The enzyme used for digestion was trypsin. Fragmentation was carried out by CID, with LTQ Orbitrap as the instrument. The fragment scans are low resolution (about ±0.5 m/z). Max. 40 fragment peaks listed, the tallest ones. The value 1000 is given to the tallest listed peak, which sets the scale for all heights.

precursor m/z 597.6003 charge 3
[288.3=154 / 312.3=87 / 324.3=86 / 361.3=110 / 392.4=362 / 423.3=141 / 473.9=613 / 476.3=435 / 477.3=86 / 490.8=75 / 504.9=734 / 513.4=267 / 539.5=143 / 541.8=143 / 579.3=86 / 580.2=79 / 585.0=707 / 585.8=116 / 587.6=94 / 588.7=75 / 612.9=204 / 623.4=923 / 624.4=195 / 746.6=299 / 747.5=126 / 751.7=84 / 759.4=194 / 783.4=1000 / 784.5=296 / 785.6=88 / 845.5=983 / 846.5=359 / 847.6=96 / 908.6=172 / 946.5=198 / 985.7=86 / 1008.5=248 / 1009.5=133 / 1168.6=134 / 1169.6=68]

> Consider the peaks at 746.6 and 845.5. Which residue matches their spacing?
The separation is 98.9, consistent with valine (V) at residue mass 99.1.

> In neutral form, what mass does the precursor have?
1789.779 Da; that is (m/z − 1.00728) times 3.

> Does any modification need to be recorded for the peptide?
Yes, record carbamidomethylation on C9.

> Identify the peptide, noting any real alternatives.
FPLEMQVYC[Carbamidomethyl]FDADR
Estimated confidence: secure
Competing matches: none close

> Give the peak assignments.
{"y6": 783.4, "b7": 845.5, "y5": 623.4, "b8^2": 504.9, "b9^2": 585.0, "y7^2": 473.9, "y4": 476.3, "y6^2": 392.4, "b7+i": 846.5, "b6": 746.6, "y6+i": 784.5, "b8": 1008.5, "y7": 946.5, "y5+i": 624.4, "b7^2": 423.3, "b9": 1168.6, "b8+i": 1009.5, "b6+i": 747.5, "y3": 361.3, "y9^2": 587.6, "y5^2": 312.3, "y4+i": 477.3, "b12^2": 751.7, "b9+i": 1169.6}